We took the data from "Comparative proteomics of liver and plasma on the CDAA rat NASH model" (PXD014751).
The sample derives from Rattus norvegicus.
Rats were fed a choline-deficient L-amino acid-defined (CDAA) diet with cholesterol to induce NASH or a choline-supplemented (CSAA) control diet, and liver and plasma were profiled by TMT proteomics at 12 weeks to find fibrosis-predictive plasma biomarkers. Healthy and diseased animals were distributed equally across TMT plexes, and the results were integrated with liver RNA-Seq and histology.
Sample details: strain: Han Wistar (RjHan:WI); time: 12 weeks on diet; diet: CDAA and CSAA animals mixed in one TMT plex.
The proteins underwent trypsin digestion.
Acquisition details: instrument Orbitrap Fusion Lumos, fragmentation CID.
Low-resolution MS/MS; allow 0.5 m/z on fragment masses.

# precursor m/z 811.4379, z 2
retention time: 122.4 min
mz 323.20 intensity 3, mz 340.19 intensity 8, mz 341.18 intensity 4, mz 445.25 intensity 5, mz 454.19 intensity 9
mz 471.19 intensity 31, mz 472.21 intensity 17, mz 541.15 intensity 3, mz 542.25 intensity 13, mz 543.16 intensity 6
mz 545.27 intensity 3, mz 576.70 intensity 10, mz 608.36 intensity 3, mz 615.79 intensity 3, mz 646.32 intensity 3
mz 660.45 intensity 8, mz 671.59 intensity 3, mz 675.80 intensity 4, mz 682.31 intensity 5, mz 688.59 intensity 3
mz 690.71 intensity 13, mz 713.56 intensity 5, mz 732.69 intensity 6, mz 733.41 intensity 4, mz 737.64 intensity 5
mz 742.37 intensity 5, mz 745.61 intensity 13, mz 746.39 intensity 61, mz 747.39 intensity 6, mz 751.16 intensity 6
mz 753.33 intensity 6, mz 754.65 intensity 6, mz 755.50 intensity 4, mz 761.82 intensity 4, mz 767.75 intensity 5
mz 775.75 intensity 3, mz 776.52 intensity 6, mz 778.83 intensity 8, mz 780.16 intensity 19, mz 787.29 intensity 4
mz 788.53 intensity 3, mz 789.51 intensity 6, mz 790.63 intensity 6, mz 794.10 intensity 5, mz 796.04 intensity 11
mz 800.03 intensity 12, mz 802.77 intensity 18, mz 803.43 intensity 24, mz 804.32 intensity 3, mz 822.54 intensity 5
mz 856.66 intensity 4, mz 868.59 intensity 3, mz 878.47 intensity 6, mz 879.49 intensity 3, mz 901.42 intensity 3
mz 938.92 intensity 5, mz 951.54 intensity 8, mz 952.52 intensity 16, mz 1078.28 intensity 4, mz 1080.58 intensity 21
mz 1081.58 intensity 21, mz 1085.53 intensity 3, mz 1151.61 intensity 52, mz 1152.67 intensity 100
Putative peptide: (tmt)-AHVATLEEAPNQL
Chance of being right: 99%
Chemical formula: C68[13C]4H117N18[15N]O23; Theoretical neutral mass: 1620.8674 Da; Error: -3.8 ppm; Intensity explained: 31%; Bonds covered: 7 of 12; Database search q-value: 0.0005; Peptide ends: one end was not made by the enzyme; Residues whose order the peaks leave open: A1-V3, T5-L6, P10-Q12
Ion assignments:
mz 323.20 intensity 3 ?, mz 340.19 intensity 8 ?, mz 341.18 intensity 4 ?, mz 445.25 intensity 5 ?, mz 454.19 intensity 9 y4-NH3
mz 471.19 intensity 31 y4, mz 472.21 intensity 17 ?, mz 541.15 intensity 3 ?, mz 542.25 intensity 13 y5, mz 543.16 intensity 6 y5 iso1
mz 545.27 intensity 3 ?, mz 576.70 intensity 10 ?, mz 608.36 intensity 3 b4, mz 615.79 intensity 3 ?, mz 646.32 intensity 3 ?
mz 660.45 intensity 8 ?, mz 671.59 intensity 3 ?, mz 675.80 intensity 4 ?, mz 682.31 intensity 5 ?, mz 688.59 intensity 3 ?
mz 690.71 intensity 13 ?, mz 713.56 intensity 5 ?, mz 732.69 intensity 6 ?, mz 733.41 intensity 4 ?, mz 737.64 intensity 5 ?
mz 742.37 intensity 5 ?, mz 745.61 intensity 13 ?, mz 746.39 intensity 61 b12²⁺, mz 747.39 intensity 6 ?, mz 751.16 intensity 6 ?
mz 753.33 intensity 6 ?, mz 754.65 intensity 6 ?, mz 755.50 intensity 4 ?, mz 761.82 intensity 4 ?, mz 767.75 intensity 5 ?
mz 775.75 intensity 3 ?, mz 776.52 intensity 6 ?, mz 778.83 intensity 8 ?, mz 780.16 intensity 19 ?, mz 787.29 intensity 4 ?
mz 788.53 intensity 3 ?, mz 789.51 intensity 6 ?, mz 790.63 intensity 6 ?, mz 794.10 intensity 5 ?, mz 796.04 intensity 11 ?
mz 800.03 intensity 12 ?, mz 802.77 intensity 18 ?, mz 803.43 intensity 24 ?, mz 804.32 intensity 3 ?, mz 822.54 intensity 5 b6
mz 856.66 intensity 4 ?, mz 868.59 intensity 3 ?, mz 878.47 intensity 6 ?, mz 879.49 intensity 3 ?, mz 901.42 intensity 3 ?
mz 938.92 intensity 5 ?, mz 951.54 intensity 8 b7, mz 952.52 intensity 16 ?, mz 1078.28 intensity 4 ?, mz 1080.58 intensity 21 b8
mz 1081.58 intensity 21 ?, mz 1085.53 intensity 3 y10, mz 1151.61 intensity 52 b9, mz 1152.67 intensity 100 ?